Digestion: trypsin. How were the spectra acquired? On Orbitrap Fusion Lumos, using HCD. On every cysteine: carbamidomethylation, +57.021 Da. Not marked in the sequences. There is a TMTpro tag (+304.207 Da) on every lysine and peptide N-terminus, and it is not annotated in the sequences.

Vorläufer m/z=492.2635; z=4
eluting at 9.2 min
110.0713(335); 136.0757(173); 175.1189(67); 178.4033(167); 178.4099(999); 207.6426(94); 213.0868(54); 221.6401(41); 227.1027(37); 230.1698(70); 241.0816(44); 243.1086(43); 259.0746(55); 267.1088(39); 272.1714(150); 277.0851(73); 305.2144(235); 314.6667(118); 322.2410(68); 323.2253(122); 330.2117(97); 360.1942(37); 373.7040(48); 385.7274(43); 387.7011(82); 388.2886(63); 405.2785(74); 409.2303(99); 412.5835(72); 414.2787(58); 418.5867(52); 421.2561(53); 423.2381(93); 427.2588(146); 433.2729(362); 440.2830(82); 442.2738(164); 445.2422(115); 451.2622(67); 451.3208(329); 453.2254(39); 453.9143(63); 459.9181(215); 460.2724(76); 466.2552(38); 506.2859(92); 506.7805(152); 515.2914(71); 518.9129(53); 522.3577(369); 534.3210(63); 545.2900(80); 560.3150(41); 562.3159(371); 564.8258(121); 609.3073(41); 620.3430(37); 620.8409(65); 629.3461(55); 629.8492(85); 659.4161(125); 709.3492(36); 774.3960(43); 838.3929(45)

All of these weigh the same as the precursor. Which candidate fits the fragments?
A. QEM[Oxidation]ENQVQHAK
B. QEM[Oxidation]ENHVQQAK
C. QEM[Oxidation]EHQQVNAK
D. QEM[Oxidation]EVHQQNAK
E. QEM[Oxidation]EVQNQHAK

Answer: E, QEM[Oxidation]EVQNQHAK.

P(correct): 0.99
Fragment assignments: Imm-H (110.07); tag ion (305.21); y3²⁺ (330.21); y4-NH3²⁺ (385.73); a1 (405.28); b1 (433.27); y5²⁺ (451.26); y1 (451.32); y6-NH3²⁺ (506.78); y6²⁺ (515.29); y2 (522.36); a2 (534.32); b2-NH3 (545.29); b2 (562.32); y7²⁺ (564.83); y8-H2O²⁺ (620.34); y8²⁺ (629.35); y3 (659.42); b3 (709.35); b4-CH4SO (774.40); b4 (838.39)